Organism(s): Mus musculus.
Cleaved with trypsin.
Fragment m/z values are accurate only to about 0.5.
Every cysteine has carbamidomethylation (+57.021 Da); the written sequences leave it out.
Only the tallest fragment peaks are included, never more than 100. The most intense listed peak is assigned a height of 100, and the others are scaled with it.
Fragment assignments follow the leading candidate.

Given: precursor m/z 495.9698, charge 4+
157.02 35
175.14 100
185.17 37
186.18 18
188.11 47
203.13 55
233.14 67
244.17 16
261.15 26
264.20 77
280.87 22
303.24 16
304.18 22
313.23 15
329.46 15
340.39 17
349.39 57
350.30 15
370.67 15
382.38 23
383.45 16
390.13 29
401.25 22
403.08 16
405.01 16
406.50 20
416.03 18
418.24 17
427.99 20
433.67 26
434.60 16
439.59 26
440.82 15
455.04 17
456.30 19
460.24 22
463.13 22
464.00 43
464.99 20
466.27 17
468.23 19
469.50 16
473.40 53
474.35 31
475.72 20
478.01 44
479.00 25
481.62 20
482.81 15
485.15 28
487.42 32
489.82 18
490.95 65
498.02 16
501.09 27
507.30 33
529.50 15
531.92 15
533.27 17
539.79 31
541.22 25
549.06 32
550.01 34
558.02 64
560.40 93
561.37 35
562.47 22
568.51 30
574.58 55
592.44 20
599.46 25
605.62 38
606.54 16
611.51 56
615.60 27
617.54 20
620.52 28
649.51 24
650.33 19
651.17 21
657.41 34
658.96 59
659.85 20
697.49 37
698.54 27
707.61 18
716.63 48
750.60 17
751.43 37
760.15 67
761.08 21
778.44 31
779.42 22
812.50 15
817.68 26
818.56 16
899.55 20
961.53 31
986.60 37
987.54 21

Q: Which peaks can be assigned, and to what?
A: 175.14 y1 +R, 303.24 y2 +K, 473.40 y4 +GL, 560.40 y5 +S, 280.87 y5^2, 697.49 y6 +H, 349.39 y6^2, 812.50 y7 +D, 899.55 y8 +S, 986.60 y9 +S, 558.02 y10^2 +K, 615.60 y11^2 +D, 658.96 y12^2 +S, 716.63 y13^2 +D, 478.01 y13^3, 760.15 y14^2 +S, 507.30 y14^3, 817.68 y15^2 +D, 574.58 y16^3 +S, 261.15 b2 +ME, 463.13 b4 +SD, 456.30 y4-NH3, 233.14 a2, 561.37 y5 iso1, 987.54 y9 iso1

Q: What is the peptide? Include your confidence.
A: MESDSDSDKSSDHSGLKR
Match confidence: high, 99%
Competing matches: nothing close

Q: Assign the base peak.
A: m/z 175.14 is y1: the last residue (R), charge 1+.

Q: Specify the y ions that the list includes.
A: y1, y2, y4, y5, y6, y7, y8, y9, y10, y11, y12, y13, y14, y15 and y16.

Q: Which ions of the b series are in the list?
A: b2 and b4.

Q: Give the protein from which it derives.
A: Hepatoma-derived growth factor-related protein 2 (Hdgfl2, Q3UMU9), residues 140 to 157.